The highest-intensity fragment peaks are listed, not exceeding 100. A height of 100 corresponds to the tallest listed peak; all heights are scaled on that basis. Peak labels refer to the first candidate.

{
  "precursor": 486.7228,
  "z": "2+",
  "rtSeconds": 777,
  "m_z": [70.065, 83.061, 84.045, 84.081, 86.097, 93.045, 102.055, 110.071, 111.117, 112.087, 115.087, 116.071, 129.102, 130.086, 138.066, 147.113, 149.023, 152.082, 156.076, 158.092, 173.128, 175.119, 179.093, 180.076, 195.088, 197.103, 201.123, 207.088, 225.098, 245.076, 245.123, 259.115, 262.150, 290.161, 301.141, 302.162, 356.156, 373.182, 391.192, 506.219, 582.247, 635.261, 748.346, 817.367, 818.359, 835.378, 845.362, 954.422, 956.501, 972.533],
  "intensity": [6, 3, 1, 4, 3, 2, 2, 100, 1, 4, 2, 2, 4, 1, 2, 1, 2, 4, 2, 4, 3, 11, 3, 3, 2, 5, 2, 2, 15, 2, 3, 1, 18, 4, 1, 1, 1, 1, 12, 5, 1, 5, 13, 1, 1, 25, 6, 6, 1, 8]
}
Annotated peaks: 175.119 = y1, 262.150 = y2, 391.192 = y3, 506.219 = y4, 635.261 = y5, 748.346 = y6, 835.378 = y7, 225.098 = b2, 582.247 = b5, 158.092 = y1-17, 245.123 = y2-17, 373.182 = y3-18, 817.367 = y7-18, 818.359 = y7-17, 207.088 = b2-18, 197.103 = a2, 173.128 = int SL-28, 201.123 = int SL, 245.076 = int ED, 84.045 = immonium E-18, 86.097 = immonium L/I, 102.055 = immonium E, 110.071 = immonium H, 112.087 = immonium R-17
Candidate: HSLEDESR
Conf.: high
PTMs: none; Chemical formula: C38H61N13O17; Bond coverage: 7 of 7; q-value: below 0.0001; Neutral mass: 971.431 Da; Residues the ladder does not order: none

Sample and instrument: Sample from Schistosoma mansoni. Conditions of this sample: material: male posterior third (back end); time: adult, 45 days after mouse infection; sex: male. Peptides were generated by digestion with trypsin.